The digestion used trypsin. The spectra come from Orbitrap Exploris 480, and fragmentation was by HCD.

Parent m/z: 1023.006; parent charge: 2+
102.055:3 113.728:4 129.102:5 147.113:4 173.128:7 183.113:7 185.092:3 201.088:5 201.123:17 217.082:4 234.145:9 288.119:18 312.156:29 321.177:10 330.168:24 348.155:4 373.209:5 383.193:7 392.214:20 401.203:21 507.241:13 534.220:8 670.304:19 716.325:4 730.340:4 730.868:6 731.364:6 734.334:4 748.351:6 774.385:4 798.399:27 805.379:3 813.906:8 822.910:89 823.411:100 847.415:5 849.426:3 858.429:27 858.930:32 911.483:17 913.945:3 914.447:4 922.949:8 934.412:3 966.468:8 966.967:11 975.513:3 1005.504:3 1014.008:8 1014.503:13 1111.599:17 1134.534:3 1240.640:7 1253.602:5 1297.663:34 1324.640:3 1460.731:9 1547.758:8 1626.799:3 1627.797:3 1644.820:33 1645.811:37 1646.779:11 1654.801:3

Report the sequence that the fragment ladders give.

The precursor is at m/z 1023.006, its charge is 2+, and its neutral mass is 2043.997 Da.

y series read C-terminus first; origin at water plus a proton (19.018):
y1 147.113: +128.095 = K
y2 234.145: +87.032 = S
y3 321.177: +87.032 = S
y4 392.214: +71.037 = A
y5 507.241: +115.027 = D
y6 670.304: +163.063 = Y
y7 798.399: +128.095 = K
y8 911.483: +113.084 = L/I
y10 1111.599: +200.116 = a gap, perhaps L/I + S, or T + V
y11 1240.640: +129.041 = E
y12 1297.663: +57.023 = G
y13 1460.731: +163.068 = Y
y14 1547.758: +87.027 = S
y15 1644.820: +97.062 = P
Delta (MH+ - last y): 400.18 = an unassigned stretch

b series (read from the N-terminus; start 1.007, a proton):
b2 201.123: +200.116 = a gap, perhaps L/I + S, or T + V
b3 330.168: +129.045 = E
b4 401.203: +71.035 = A
b? 748.351: +347.148 = an unassigned stretch
b? 805.379: +57.028 = G
b? 934.412: +129.033 = E
b? 1134.534: +200.122 = a gap, perhaps L/I + S, or T + V

From these steps alone: (200.116 Da)EAPSYGE(200.122 Da)LKYDASSK. Leu and Ile weigh the same, so both are written L.

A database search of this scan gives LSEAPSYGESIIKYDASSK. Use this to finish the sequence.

The gap of 200.116 is LS, calculated 200.116.
The gap of 200.122 is SI, calculated 200.116.
Its calculated mass is 2044.000 Da, and the precursor gives 2043.997.

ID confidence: high
Fragment annotation: imm(E) (102.055), y1-H2O (129.102), y1 (147.113), a2 (173.128), b2-H2O (183.113), internal PS (185.092), internal EA (201.088), b2 (201.123), internal SE (217.082), y2 (234.145), internal SEA (288.119), b3-H2O (312.156), y3 (321.177), b3 (330.168), internal PSY (348.155), a4 (373.209), b4-H2O (383.193), y4 (392.214), b4 (401.203), y5 (507.241), internal PSYGE (534.220), y6 (670.304), b7-H2O (730.340), y13++ (730.868), y13++ isotope (731.364), b7 (748.351), y14++ (774.385), y7 (798.399), b8 (805.379), y15-H2O++ (813.906), y15++ (822.910), y15++ isotope (823.411), y16-H2O++ (849.426), y16++ (858.429), y16++ isotope (858.930), y8 (911.483), y17-H2O++ (913.945), y17-H2O++ isotope (914.447), y17++ (922.949), b9 (934.412), y18++ (966.468), y18++ isotope (966.967), p-H2O++ (1014.008), p-NH3++ (1014.503), y10 (1111.599), b11 (1134.534), y11 (1240.640), y12 (1297.663), y13 (1460.731), y14 (1547.758), y15-H2O (1626.799), y15-NH3 (1627.797), y15 (1644.820), y15 isotope (1645.811)